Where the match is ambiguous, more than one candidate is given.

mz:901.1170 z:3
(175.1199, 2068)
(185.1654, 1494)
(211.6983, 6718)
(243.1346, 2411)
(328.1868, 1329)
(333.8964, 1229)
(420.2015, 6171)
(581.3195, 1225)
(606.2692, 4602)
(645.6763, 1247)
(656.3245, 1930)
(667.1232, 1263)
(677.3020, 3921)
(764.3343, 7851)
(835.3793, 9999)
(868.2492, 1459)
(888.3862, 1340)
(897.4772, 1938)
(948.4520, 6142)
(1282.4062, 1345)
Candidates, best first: {"IVDAEQLQVEEGSLEIIASAADGGMR": "probable, 90%"}
Modified residues: none
Elemental formula: C113H189N31O43S
Error: +0.6 ppm
Protein: DNA polymerase III subunit tau (dnaX, P09122)
Precursor neutral mass: 2700.329 Da
Peak annotations: {"175.12": "y1", "420.20": "y4", "606.27": "y6", "677.30": "y7", "764.33": "y8", "835.38": "y9", "948.45": "y10", "328.19": "b3", "656.32": "b6", "897.48": "b8", "185.17": "a2", "243.13": "internal LE"}

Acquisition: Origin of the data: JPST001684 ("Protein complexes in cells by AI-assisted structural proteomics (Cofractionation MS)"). Organism of origin: Bacillus subtilis subsp. subtilis str. 168. The study maps protein–protein interactions in Bacillus subtilis by combining in-cell crosslinking MS, co-fractionation MS and AlphaFold-Multimer structure prediction. In this co-fractionation dataset, lysates of cells crosslinked in vivo with DSSO and of untreated cells (three replicates each) were separated by size exclusion chromatography and fractions analysed by label-free LC-MS/MS to compare co-elution profiles. Sample conditions: strain: 168. Digestion protease: trypsin. Measured on Q Exactive.